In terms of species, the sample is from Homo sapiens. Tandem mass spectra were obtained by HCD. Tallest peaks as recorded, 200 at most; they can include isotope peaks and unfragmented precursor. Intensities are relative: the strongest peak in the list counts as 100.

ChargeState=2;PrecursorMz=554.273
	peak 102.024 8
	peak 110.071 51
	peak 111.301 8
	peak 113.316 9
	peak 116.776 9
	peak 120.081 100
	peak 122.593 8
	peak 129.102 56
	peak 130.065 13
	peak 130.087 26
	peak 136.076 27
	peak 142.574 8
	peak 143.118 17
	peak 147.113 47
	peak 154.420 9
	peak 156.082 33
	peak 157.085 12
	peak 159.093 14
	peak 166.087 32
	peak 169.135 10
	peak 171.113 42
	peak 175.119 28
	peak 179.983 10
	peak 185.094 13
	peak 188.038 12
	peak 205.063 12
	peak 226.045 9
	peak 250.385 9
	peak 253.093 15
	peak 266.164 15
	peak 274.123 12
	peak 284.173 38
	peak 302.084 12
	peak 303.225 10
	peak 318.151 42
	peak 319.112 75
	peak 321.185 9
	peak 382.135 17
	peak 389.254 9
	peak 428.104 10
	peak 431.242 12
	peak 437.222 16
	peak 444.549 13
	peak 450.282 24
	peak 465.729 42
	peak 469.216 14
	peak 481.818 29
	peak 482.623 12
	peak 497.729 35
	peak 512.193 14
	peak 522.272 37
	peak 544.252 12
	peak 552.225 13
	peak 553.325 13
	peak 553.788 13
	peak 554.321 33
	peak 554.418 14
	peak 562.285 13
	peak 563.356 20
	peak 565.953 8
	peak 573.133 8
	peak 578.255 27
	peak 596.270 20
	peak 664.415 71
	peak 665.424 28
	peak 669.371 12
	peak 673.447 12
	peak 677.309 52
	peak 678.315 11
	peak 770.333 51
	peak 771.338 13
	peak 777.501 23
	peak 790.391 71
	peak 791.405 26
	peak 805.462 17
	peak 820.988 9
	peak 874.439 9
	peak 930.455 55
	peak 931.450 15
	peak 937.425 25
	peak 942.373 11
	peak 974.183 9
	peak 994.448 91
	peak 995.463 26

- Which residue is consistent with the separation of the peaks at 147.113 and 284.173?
  gap=137.060; residue=histidine (H); residue mass=137.059

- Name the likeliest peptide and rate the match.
  IGM(+15.99)IDMFHK, probability 0.99

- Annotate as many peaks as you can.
  imm. H: 110.071
imm. F: 120.081
y1-H2O: 129.102
y1-NH3: 130.087
a2: 143.118
y1: 147.113
b2: 171.113
y2-H2O: 266.164
y2: 284.173
b3: 318.151
y3: 431.242
y7-CH4SO²⁺: 437.222
y8-CH4SO²⁺: 465.729
y7²⁺: 469.216
y8²⁺: 497.729
prec-CH4SO²⁺: 522.272
y4: 562.285
b6: 677.309
b6 iso1: 678.315
y6: 790.391
y8-CH4SO: 930.455
y7: 937.425
y8: 994.448